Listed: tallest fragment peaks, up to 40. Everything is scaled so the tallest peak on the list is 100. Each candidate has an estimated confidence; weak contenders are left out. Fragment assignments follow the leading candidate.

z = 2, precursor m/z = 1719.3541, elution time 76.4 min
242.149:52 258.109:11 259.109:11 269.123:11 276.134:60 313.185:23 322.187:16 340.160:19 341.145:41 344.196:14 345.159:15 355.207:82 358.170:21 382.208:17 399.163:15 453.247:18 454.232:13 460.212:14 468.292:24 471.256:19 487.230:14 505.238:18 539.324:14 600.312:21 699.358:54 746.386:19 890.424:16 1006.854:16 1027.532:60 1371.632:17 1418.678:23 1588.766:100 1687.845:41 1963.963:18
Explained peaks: y14 = 1588.766, y3 = 355.207, y9 = 1027.532, b2 = 276.134, y6 = 699.358, int(LQ) = 242.149, y15 = 1687.845, y4 = 468.292, y12 = 1418.678, int(ALQ) = 313.185, b6-H2O = 600.312, int(QSAA) = 358.170, b8 = 746.386, y17 = 1963.963, b5 = 505.238, int(AIH) = 322.187, b3-H2O = 345.159, b5-H2O = 487.230, y5 = 539.324, b2-NH3 = 259.109, int(QE) = 258.109
Interpretation: FQSAAIGALQEASEAYLVGLFEDTNLC[Carbamidomethyl]AIHAK
Certainty: 90%
Elemental formula: C153H237N39O49S
Calculated mass: 3436.6973 Da
Precursor mass error: -1.1 ppm
Matched intensity: 75%
Bonds covered: 12 of 31
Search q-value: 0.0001

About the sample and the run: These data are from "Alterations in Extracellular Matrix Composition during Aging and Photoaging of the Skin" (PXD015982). Taxon: Homo sapiens. Sample details: material: skin, inner arm (sun-protected); extract: cellular fraction (NaCl/CHAPS). Peptides were produced with trypsin as the protease. Acquired on LTQ Orbitrap Velos.